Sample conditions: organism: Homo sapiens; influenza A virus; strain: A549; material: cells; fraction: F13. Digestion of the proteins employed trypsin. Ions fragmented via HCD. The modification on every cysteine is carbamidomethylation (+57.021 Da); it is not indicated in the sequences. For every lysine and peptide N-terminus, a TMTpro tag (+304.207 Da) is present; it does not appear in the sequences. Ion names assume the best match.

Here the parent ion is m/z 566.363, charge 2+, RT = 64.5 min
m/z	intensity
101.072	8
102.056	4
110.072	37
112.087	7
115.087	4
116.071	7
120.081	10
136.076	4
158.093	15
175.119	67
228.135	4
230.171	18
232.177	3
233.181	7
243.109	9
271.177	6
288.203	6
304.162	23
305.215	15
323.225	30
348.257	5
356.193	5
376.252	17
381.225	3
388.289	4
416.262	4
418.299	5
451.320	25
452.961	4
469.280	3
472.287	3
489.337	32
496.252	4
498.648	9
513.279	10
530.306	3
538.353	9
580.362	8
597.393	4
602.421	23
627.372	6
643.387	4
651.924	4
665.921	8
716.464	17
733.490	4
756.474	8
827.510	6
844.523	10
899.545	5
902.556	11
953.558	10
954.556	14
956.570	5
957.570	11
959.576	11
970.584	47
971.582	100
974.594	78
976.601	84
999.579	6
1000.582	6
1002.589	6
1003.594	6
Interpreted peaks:
175.119 y1
288.203 y2
416.262 y3
530.306 y4
643.387 y5
756.474 y6
376.252 b1
489.337 b2
602.421 b3
716.464 b4
844.523 b5
158.093 y1-NH3
271.177 y2-NH3
513.279 y4-NH3
348.257 a1
356.193 LNQ internal
469.280 LLNQ internal
101.072 imm. Q
112.087 imm. R-NH3
305.215 whole tag
Ranking:
1. ALLNQLR | high
PTMs: only the fixed ones
Chemical formula: C44[13C]7H91N13[15N]2O13
Theoretical neutral mass: 1130.7096 Da
Intensity explained: 29%
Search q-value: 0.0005
Protein match: Gamma-tubulin complex component 3 (TUBGCP3, Q96CW5)
Protein's organism: Homo sapiens
Observed mass: 1130.711 Da